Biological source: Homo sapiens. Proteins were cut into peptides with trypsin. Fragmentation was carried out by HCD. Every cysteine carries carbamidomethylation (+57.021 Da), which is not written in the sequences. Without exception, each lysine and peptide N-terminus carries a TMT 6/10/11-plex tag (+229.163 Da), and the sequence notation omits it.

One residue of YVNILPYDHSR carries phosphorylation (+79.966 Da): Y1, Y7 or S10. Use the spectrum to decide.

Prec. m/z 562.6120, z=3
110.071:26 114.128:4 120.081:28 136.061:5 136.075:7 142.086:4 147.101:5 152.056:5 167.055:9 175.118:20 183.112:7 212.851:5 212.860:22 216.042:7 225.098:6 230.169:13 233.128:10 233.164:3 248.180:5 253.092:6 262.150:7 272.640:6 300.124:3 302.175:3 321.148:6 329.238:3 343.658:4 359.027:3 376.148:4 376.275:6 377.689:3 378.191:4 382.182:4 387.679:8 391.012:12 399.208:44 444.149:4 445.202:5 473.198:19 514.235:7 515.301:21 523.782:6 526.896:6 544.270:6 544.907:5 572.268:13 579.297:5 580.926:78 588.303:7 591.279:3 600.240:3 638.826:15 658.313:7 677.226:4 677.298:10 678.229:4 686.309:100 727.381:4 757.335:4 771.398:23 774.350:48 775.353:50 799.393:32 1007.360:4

The modified residue is Y1: Y[Phospho]VNILPYDHSR. Compatible with b3 at 686.309, y6 at 774.350 and b4 at 799.393: Y1. Not compatible: Y7. With the modification on Y1 there is a fit to y3 at 399.208, b3 at 686.309 and y6 at 774.350; with it on S10 there is not.

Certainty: confident
Assigned peaks:
686.31  b3
774.35  y6
399.21  y3
799.39  b4
110.07  immonium H
771.40  a4
175.12  y1
473.20  b1
572.27  b2
230.17  cleaved tag
677.30  y5
387.68  y6^2+
136.08  immonium Y
262.15  y2
514.24  y4
658.31  a3
216.04  immonium Y(ph)
544.27  a2
225.10  int. HS
253.09  int. DH
445.20  a1
382.18  y3-NH3
376.15  int. PYD
600.24  int. PYDHS